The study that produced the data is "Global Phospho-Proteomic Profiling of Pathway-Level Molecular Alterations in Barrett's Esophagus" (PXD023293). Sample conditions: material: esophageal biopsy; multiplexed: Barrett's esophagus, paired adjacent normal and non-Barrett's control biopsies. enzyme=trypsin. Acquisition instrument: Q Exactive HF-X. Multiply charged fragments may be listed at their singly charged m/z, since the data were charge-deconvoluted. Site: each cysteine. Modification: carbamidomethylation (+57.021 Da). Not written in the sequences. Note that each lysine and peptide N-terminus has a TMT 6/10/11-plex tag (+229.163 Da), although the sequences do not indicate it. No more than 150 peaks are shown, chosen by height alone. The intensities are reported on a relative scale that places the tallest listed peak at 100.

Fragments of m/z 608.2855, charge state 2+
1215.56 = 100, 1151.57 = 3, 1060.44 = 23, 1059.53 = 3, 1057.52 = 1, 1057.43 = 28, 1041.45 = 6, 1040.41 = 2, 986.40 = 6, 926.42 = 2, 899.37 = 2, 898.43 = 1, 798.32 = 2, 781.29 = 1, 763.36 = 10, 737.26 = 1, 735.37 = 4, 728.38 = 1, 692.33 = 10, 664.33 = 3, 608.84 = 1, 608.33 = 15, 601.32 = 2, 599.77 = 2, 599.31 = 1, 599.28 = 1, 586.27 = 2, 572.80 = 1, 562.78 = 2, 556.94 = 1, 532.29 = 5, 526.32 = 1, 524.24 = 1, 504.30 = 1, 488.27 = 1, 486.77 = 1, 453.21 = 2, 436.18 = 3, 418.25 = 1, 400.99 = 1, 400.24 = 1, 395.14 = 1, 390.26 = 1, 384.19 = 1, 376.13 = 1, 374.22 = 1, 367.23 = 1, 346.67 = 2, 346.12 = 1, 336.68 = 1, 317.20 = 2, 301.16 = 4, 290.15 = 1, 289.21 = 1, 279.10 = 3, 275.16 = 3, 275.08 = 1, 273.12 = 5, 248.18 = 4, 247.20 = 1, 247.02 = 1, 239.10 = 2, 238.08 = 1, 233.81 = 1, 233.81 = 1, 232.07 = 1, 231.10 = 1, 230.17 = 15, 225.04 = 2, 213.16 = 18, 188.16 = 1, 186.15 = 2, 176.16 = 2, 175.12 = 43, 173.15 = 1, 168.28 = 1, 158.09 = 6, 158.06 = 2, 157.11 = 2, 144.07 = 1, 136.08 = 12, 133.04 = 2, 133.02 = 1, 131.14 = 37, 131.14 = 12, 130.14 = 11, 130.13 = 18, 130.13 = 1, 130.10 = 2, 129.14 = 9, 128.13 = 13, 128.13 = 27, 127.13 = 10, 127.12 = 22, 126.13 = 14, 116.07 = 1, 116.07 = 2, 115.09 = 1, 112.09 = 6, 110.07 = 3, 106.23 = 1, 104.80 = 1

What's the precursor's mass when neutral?
1214.556 Da, which is the difference m/z − 1.00728 multiplied by 2.

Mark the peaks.
ion	m/z
y1 +R	175.12
y2 +D	290.15
y3 +Y	453.21
y4 +A	524.24
y6 +NC	798.32
y7 +T	899.37
b1 +S	317.20
b2 +T	418.25
b3 +N	532.29
b4 +C	692.33
b5 +A	763.36
b6 +Y	926.42
b7 +D	1041.45
y1-H2O	157.11
y1-NH3	158.09
y2-NH3	273.12
y3-NH3	436.18
y6-NH3	781.29
b2-H2O	400.24
a1	289.21
a2	390.26
a3	504.30
a4	664.33
a5	735.37
a6	898.43
prec-H2O++	599.28
prec-NH3++	599.77
prec	1215.56
internal NCA	346.12
internal TNC	376.13
internal CAY	395.14
immonium R-NH3	112.09
immonium C(cam)	133.04
immonium Y	136.08
whole tag	230.17
tag reporter	126.13
tag reporter	127.12
tag reporter	127.13
tag reporter	128.13
tag reporter	128.13
tag reporter	129.14
tag reporter	130.13
tag reporter	130.13
tag reporter	130.14
tag reporter	131.14
tag reporter	131.14

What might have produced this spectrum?
STNCAYDR
Estimated probability: 0.99

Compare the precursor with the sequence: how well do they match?
Compared with the calculated m/z (608.2849), the error amounts to +1.0 ppm.